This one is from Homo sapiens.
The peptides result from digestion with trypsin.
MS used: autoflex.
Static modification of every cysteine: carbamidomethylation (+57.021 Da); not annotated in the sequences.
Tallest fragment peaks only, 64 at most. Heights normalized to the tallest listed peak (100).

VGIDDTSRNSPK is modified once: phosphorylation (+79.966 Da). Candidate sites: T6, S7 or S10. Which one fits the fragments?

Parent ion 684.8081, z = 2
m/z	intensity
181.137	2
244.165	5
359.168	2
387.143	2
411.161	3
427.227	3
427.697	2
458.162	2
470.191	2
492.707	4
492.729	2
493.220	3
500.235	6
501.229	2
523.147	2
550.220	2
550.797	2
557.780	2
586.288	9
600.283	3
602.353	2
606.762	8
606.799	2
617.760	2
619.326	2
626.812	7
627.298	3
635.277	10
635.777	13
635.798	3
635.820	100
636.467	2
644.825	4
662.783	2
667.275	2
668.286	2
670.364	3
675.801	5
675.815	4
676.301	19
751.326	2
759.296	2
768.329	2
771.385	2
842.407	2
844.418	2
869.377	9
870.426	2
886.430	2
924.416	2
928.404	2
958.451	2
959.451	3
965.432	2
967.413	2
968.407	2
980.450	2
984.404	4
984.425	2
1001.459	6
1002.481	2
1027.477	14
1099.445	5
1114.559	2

Putting the modification on S10 matches y3 at 411.161, b8 at 844.418 and b9 at 958.451; putting it on S7 does not. The signal assigned to y3 at 411.161, b8 at 844.418 and b9 at 958.451 is compatible with S10 and not with T6. The position is S10, as in VGIDDTSRNS[Phospho]PK.

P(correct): 0.99
Interpreted peaks: y2 (244.165), y3 (411.161), y4-98 (427.227), y8^2 (492.707), b5 (500.235), y9-98^2 (501.229), y9^2 (550.220), y10-98^2 (557.780), y11-98^2 (586.288), y10^2 (606.762), y11^2 (635.277), y11^2 13C (635.777), p-98^2 (635.820), y6-98 (670.364), p-18^2 (675.801), p-17^2 (676.301), y6-17 (751.326), y6 (768.329), b8 (844.418), y7 (869.377), y8-98 (886.430), b9 (958.451), b9 13C (959.451), y8 (984.404), y9-98 (1001.459), b10-98 (1027.477), y9 (1099.445), y10-98 (1114.559)